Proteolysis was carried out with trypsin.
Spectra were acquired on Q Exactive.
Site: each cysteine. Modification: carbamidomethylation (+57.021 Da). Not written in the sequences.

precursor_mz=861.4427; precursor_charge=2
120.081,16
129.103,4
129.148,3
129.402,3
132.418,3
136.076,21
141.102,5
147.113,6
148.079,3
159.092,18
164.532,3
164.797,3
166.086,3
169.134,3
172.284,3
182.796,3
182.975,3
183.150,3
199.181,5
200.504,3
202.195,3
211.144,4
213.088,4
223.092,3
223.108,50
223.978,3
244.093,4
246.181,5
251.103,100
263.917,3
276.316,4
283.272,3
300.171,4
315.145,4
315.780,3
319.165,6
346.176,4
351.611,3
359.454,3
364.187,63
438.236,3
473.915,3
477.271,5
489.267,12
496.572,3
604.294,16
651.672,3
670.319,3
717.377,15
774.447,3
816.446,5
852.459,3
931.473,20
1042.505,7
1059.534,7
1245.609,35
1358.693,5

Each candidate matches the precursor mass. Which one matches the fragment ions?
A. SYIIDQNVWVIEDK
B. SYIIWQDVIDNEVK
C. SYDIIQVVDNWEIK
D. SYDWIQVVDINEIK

Choice B (SYIIWQDVIDNEVK). How many b and y ions does each candidate match? 6 for A, 13 for B, 2 for C and 2 for D.

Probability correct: 0.99
Fragment matches: 147.113: y1+, 246.181: y2+, 489.267: y4+, 604.294: y5+, 717.377: y6+, 816.446: y7+, 931.473: y8+, 1059.534: y9+, 1245.609: y10+, 1358.693: y11+, 251.103: b2+, 364.187: b3+, 477.271: b4+, 129.103: y1-H2O+, 1042.505: y9-NH3+, 346.176: b3-H2O+, 223.108: a2+, 244.093: internal QD, 300.171: internal IW, 315.145: internal WQ, 136.076: Y immonium, 159.092: W immonium